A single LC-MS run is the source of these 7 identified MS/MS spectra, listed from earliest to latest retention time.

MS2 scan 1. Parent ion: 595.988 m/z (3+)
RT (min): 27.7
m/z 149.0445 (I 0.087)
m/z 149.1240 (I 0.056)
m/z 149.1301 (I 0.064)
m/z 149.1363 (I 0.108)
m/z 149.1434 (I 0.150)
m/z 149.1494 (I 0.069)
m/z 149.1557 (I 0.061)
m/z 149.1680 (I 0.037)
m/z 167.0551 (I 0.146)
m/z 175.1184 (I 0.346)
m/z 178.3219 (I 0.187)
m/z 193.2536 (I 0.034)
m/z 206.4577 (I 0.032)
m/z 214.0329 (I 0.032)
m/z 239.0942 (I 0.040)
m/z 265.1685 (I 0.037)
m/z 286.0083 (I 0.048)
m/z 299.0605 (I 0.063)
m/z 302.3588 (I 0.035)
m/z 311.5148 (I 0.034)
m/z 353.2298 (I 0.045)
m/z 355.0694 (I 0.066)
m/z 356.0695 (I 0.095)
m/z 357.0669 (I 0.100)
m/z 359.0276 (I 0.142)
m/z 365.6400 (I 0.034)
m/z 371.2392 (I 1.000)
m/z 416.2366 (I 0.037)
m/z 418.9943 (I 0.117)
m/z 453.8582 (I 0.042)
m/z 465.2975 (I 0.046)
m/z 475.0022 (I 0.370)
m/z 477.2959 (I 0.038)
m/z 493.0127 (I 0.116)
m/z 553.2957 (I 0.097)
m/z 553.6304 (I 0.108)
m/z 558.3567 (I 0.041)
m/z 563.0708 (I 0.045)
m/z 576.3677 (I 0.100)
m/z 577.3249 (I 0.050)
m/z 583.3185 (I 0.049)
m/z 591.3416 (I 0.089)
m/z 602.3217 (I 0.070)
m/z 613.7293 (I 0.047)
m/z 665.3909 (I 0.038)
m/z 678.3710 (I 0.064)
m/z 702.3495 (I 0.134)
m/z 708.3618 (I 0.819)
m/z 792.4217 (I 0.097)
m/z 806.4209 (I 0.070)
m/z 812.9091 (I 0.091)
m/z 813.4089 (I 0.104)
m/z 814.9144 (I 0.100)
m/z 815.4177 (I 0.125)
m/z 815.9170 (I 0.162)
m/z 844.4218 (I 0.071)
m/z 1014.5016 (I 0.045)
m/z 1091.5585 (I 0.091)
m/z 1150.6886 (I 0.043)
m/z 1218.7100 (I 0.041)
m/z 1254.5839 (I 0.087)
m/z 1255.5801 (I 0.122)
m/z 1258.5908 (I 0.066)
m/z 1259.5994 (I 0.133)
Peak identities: 175.1184 (y1) | 371.2392 (y3) | 583.3185 (y5) | 477.2959 (b2) | 591.3416 (b3) | 678.3710 (b4) | 602.3217 (b10²⁺) | 708.3618 (b12²⁺) | 806.4209 (b14²⁺) | 353.2298 (y3-H2O) | 1091.5585 (y11-NH3) | 815.4177 (b6-NH3)
Candidate: [+304.2071]-TANSPGSGARPDPVR, probability 90%
Elemental formula: C68[13C]7H125N23[15N]2O25
Monoisotopic mass: 1784.9454 Da
Organism: Homo sapiens
Observed mass: 1784.942 Da

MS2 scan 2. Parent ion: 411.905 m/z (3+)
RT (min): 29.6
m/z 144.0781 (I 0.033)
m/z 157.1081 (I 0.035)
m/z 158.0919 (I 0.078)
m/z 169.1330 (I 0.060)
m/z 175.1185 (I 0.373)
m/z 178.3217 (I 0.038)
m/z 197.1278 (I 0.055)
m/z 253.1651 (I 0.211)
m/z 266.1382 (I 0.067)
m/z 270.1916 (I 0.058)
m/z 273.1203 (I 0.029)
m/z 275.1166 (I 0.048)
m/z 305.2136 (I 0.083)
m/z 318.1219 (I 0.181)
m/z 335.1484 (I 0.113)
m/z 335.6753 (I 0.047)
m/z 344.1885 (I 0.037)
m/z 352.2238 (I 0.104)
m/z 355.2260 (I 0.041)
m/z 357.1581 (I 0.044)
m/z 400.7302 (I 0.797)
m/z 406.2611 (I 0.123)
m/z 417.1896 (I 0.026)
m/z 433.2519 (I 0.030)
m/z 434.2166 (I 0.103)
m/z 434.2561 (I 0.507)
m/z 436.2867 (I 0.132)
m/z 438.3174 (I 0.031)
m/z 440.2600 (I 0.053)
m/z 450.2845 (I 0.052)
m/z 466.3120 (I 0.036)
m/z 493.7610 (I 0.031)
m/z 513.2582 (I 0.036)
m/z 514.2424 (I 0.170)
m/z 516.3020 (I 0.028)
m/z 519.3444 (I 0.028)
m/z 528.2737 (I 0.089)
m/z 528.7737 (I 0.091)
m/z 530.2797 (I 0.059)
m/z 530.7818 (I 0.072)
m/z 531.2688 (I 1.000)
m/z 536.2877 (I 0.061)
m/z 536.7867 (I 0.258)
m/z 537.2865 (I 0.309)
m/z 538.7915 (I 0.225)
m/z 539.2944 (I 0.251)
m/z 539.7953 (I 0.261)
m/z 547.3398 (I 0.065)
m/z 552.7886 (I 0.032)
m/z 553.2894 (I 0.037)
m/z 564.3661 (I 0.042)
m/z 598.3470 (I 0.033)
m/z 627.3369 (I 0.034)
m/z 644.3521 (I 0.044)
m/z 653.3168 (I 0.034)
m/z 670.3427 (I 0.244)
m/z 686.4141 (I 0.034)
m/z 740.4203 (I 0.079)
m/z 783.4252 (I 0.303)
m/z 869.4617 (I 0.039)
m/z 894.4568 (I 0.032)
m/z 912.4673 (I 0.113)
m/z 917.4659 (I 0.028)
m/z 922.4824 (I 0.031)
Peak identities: 175.1185 (y1) | 335.1484 (y2) | 434.2166 (y3) | 531.2688 (y4) | 266.1382 (y4²⁺) | 344.1885 (y5²⁺) | 400.7302 (y6²⁺) | 434.2561 (b1) | 547.3398 (b2) | 352.2238 (b3²⁺) | 450.2845 (b5²⁺) | 157.1081 (y1-H2O) | 158.0919 (y1-NH3) | 318.1219 (y2-NH3) | 417.1896 (y3-NH3) | 513.2582 (y4-H2O) | 514.2424 (y4-NH3) | 670.3427 (y5-NH3) | 335.6753 (y5-NH3²⁺) | 783.4252 (y6-NH3) | 686.4141 (b3-NH3) | 406.2611 (a1) | 519.3444 (a2) | 169.1330 (int(PV-CO)) | 197.1278 (int(PV)) | 270.1916 (int(IR)) | 357.1581 (int(PVC[+57.0215])) | 466.3120 (int(IRPV)) | 305.2136 (whole tag)
Candidate: [+304.2071]-EIRPVC[+57.0215]R, probability 99%
Elemental formula: C46[13C]7H93N15[15N]2O14S
Monoisotopic mass: 1232.6984 Da
Organism: Homo sapiens
Observed mass: 1232.693 Da

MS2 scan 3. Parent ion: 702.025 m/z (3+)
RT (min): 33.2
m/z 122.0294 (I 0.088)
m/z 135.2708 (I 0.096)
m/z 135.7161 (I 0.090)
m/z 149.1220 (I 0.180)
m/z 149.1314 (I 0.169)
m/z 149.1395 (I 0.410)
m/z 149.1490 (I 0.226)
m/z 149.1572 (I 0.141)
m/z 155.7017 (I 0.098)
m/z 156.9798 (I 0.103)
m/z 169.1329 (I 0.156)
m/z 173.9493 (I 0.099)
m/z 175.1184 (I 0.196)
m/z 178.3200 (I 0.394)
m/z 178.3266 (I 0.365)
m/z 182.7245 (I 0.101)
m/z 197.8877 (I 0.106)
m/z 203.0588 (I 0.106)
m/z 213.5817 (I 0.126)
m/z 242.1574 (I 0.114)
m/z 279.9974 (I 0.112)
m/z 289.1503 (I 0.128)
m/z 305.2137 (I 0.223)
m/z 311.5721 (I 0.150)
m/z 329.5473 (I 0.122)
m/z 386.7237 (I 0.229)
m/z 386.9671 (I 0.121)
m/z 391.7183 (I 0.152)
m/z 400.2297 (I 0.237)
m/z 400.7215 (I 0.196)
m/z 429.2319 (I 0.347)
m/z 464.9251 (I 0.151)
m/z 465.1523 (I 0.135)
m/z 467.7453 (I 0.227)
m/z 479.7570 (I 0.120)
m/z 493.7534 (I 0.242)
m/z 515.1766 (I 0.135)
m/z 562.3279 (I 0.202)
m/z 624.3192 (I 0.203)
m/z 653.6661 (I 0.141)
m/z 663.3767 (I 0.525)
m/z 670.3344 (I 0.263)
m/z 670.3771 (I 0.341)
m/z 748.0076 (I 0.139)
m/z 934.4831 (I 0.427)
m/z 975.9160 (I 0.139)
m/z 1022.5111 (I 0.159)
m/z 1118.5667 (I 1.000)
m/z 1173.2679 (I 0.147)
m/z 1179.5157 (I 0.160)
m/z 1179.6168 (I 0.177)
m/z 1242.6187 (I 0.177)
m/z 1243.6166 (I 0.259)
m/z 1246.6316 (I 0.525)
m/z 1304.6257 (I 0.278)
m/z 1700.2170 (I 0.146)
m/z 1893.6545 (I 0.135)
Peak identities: 175.1184 (y1) | 400.2297 (y3) | 624.3192 (y5) | 934.4831 (y8) | 467.7453 (y8²⁺) | 1118.5667 (y10) | 1304.6257 (y12) | 562.3279 (b2) | 663.3767 (b3) | 400.7215 (b4²⁺) | 429.2319 (b5²⁺) | 493.7534 (b6²⁺) | 391.7183 (b4-H2O²⁺) | 305.2137 (whole tag)
Candidate: [+304.2071]-WATHGEPSPVNSHPQR, probability 99%
Elemental formula: C86[13C]7H139N27[15N]2O27
Monoisotopic mass: 2103.0571 Da
Organism: Homo sapiens
Observed mass: 2103.053 Da

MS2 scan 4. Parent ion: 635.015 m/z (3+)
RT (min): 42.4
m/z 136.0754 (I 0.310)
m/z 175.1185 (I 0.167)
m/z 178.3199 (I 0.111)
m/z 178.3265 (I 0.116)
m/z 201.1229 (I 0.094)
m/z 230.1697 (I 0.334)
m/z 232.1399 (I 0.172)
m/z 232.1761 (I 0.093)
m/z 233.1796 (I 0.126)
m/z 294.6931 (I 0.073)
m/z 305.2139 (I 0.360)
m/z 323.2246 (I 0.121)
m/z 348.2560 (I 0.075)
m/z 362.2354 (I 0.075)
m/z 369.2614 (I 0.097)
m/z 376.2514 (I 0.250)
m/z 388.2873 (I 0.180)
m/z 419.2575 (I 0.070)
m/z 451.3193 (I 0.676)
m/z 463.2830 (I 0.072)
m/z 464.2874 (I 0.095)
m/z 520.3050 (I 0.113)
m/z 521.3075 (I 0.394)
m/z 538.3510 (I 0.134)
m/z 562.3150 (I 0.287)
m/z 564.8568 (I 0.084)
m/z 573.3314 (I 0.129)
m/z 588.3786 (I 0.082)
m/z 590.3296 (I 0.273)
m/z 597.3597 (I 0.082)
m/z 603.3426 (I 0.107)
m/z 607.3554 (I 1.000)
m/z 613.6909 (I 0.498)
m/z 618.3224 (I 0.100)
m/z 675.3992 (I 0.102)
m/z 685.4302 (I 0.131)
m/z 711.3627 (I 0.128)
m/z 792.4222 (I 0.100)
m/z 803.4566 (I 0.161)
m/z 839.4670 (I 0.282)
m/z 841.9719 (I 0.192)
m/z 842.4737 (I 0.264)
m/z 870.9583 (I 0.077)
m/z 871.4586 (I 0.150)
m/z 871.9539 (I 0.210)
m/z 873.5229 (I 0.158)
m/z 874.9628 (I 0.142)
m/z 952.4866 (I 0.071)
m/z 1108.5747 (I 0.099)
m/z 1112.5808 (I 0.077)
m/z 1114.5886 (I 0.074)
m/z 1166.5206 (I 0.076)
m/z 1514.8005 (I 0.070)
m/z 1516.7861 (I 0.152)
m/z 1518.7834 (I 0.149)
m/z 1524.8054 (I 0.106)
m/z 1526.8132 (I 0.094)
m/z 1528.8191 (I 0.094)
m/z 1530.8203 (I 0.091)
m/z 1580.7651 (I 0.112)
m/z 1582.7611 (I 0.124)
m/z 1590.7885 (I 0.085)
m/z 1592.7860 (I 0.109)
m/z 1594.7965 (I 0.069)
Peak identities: 175.1185 (y1) | 232.1399 (y2) | 1166.5206 (y9) | 369.2614 (b1²⁺) | 597.3597 (b5²⁺) | 136.0754 (Y immonium) | 305.2139 (whole tag)
Candidate: [+304.2071]-K[+304.2071]VNENWYEGR, probability 90%
Elemental formula: C73[13C]14H133N19[15N]4O24
Monoisotopic mass: 1902.0245 Da
Organism: Homo sapiens
Observed mass: 1902.023 Da

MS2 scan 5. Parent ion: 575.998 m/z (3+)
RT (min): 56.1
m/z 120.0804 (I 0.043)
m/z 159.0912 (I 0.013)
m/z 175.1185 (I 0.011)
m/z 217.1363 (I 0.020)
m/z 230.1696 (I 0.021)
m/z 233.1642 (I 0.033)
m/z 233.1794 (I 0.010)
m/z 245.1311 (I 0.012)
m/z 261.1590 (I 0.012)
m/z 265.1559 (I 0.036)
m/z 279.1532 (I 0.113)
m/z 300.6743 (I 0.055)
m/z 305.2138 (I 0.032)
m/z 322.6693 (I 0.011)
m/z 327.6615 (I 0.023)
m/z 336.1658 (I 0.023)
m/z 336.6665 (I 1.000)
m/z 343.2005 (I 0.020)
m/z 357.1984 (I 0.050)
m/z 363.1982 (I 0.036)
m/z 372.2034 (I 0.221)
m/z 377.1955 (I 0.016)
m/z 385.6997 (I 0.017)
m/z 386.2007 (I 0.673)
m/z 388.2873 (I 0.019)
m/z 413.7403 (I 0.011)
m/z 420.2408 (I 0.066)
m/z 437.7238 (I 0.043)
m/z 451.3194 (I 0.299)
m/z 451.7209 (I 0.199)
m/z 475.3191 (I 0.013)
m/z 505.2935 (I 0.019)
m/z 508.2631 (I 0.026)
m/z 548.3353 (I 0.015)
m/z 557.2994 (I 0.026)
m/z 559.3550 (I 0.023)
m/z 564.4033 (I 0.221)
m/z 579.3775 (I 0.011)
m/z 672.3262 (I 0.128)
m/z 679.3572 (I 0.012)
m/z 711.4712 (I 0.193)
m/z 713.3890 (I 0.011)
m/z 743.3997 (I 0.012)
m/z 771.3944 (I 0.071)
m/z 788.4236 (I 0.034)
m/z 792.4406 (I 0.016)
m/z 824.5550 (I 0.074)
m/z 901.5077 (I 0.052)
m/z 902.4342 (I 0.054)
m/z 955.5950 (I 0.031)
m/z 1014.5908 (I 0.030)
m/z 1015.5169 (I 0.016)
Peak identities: 451.3194 (y1) | 564.4033 (y2) | 711.4712 (y3) | 824.5550 (y4) | 955.5950 (y5) | 420.2408 (b1) | 557.2994 (b2) | 279.1532 (b2²⁺) | 672.3262 (b3) | 336.6665 (b3²⁺) | 771.3944 (b4) | 386.2007 (b4²⁺) | 902.4342 (b5) | 451.7209 (b5²⁺) | 1015.5169 (b6) | 508.2631 (b6²⁺) | 327.6615 (b3-H2O²⁺) | 377.1955 (b4-H2O²⁺) | 743.3997 (a4) | 217.1363 (int(ML-CO)) | 233.1642 (int(LF-CO)) | 245.1311 (int(ML)) | 261.1590 (int(LF)) | 120.0804 (F immonium) | 305.2138 (whole tag)
Candidate: [+304.2071]-DHDVMLFLK[+304.2071], probability 99%
Elemental formula: C67[13C]14H130N14[15N]4O20S
Monoisotopic mass: 1724.9781 Da
Organism: Homo sapiens
Observed mass: 1724.972 Da

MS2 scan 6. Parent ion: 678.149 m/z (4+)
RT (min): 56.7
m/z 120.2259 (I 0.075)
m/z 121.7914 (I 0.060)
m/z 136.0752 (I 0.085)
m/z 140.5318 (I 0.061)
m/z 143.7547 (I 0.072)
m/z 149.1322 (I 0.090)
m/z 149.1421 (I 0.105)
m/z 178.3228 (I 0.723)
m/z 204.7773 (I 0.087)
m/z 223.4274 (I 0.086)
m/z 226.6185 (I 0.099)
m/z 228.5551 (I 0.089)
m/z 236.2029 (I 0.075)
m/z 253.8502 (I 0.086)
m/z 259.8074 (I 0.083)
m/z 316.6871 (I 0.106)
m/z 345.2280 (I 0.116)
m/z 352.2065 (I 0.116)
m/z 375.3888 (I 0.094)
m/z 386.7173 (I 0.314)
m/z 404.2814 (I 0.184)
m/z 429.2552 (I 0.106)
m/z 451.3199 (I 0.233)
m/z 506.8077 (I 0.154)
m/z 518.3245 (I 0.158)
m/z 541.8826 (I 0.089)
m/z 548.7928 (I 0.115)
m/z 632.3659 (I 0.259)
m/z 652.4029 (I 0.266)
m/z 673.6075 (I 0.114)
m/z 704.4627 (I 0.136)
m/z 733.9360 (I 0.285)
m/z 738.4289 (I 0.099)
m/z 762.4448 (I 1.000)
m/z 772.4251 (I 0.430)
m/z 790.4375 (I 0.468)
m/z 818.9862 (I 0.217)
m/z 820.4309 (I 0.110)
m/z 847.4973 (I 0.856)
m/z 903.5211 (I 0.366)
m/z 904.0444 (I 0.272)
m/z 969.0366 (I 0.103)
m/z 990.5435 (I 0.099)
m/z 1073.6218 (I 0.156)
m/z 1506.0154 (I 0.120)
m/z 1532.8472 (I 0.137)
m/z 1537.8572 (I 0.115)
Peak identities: 451.3199 (y1) | 704.4627 (y4) | 652.4029 (y9²⁺) | 733.9360 (y10²⁺) | 762.4448 (y11²⁺) | 818.9862 (y12²⁺) | 847.4973 (y13²⁺) | 904.0444 (y14²⁺) | 404.2814 (b1) | 518.3245 (b2) | 632.3659 (b3) | 790.4375 (b5) | 903.5211 (b6) | 1073.6218 (b8) | 772.4251 (b5-H2O) | 136.0752 (Y immonium)
Candidate: [+304.2071]-VNNASLIGLGYTQTLRPGVK[+304.2071], probability 99%
Elemental formula: C109[13C]14H207N29[15N]4O34
Monoisotopic mass: 2708.5834 Da
Organism: Homo sapiens
Observed mass: 2708.567 Da

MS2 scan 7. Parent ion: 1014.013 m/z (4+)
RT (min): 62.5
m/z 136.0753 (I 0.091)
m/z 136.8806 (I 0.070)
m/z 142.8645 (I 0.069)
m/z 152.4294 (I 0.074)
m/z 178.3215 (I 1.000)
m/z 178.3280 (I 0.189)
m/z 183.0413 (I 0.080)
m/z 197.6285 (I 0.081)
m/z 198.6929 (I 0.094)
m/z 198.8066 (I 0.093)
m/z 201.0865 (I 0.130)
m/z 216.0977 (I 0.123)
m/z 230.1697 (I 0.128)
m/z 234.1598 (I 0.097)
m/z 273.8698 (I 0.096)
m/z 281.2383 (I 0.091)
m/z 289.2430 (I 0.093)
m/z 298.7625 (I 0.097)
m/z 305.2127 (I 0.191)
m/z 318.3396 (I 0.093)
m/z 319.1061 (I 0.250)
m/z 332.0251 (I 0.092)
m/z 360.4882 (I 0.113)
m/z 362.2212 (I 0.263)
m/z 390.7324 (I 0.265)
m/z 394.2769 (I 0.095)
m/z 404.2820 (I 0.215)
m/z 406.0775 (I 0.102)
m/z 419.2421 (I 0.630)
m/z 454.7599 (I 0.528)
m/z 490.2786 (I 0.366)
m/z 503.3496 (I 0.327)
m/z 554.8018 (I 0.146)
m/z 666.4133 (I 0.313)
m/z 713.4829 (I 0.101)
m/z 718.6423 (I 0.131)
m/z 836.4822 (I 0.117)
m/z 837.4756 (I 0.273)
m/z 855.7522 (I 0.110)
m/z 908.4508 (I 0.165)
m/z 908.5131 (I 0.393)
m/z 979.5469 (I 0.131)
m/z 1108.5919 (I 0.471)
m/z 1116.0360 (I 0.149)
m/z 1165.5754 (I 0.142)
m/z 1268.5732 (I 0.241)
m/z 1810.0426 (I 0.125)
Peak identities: 1268.5732 (y10) | 908.4508 (y12²⁺) | 1116.0360 (y16²⁺) | 1165.5754 (y17²⁺) | 404.2820 (b1) | 503.3496 (b2) | 666.4133 (b3) | 837.4756 (b6) | 908.5131 (b7) | 979.5469 (b8) | 1108.5919 (b9) | 319.1061 (int(SC[+57.0215]A)) | 136.0753 (Y immonium) | 305.2127 (whole tag)
Candidate: [+304.2071]-VVYGGGAAEISC[+57.0215]ALAVSQEADK[+304.2071]C[+57.0215]PTLEQYAMR, probability 90%
Elemental formula: C162[13C]14H284N42[15N]4O56S3
Monoisotopic mass: 4052.0303 Da
Organism: Homo sapiens
Observed mass: 4052.023 Da

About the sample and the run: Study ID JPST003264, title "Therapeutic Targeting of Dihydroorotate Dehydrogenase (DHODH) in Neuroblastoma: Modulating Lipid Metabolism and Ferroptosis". The sample derives from Homo sapiens. The study tests whether the multi-kinase inhibitor Regorafenib acts through DHODH inhibition in neuroblastoma. Proteomes of SK-N-BE(2)C cells treated with Regorafenib or DMSO were compared with DHODH shRNA knockdown and LacZ control cells, three biological replicates each. All samples were multiplexed in one TMTpro 18-plex set and fractionated. Experimental condition: strain: SK-N-BE(2)C; material: cells; medium: DMEM with 10% fetal bovine serum; mixed conditions: Regorafenib vs DMSO vehicle, DHODH shRNA knockdown vs LacZ control; fraction: fraction 7. Protein cleavage by trypsin. Fragmentation: HCD; instrument: Orbitrap Fusion Lumos.